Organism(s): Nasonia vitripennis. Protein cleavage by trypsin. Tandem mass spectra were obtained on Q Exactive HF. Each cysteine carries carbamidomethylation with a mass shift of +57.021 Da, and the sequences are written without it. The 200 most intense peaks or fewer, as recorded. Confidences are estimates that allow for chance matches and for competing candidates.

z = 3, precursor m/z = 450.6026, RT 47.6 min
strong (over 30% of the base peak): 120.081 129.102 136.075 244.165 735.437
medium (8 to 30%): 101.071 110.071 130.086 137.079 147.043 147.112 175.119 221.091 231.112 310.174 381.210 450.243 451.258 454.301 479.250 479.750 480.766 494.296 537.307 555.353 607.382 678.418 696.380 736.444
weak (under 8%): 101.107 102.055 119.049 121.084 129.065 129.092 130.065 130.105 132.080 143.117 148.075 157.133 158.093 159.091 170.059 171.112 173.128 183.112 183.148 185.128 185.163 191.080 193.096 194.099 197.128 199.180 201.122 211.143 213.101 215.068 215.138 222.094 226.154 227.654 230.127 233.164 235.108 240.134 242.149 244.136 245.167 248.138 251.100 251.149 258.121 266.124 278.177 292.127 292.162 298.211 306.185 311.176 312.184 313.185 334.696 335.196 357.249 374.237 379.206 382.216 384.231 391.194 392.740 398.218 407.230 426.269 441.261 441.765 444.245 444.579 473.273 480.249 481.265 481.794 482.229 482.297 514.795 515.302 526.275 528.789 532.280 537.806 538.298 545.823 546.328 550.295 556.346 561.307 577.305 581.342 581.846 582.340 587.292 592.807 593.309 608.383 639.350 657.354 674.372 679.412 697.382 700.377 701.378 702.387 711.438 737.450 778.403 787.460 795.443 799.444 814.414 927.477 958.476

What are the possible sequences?
1) FIHQLGVTPIPK (confidence 99%)

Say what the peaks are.
  244.17 y2
  129.10 y1-H2O
  120.08 immonium F
  147.11 y1
  454.30 y4
  130.09 y1-NH3
  696.38 b6
  110.07 immonium H
  555.35 y5
  101.07 immonium Q
  227.65 y4++
  233.16 a2
  795.44 b7
  245.17 y2 isotope
  398.22 b3
  526.28 b4
  226.15 y2-H2O
  711.44 y7
  697.38 b6 isotope
  278.18 y5++
  121.08 immonium F isotope
  379.21 int. IHQ
  101.11 immonium K
  357.25 y3
  130.11 y1-H2O isotope

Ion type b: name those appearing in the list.
b3, b4, b6 and b7.

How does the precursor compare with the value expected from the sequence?
With a calculated m/z of 450.6028, the error comes to -0.5 ppm.

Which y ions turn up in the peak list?
y1, y2, y3, y4, y5 and y7.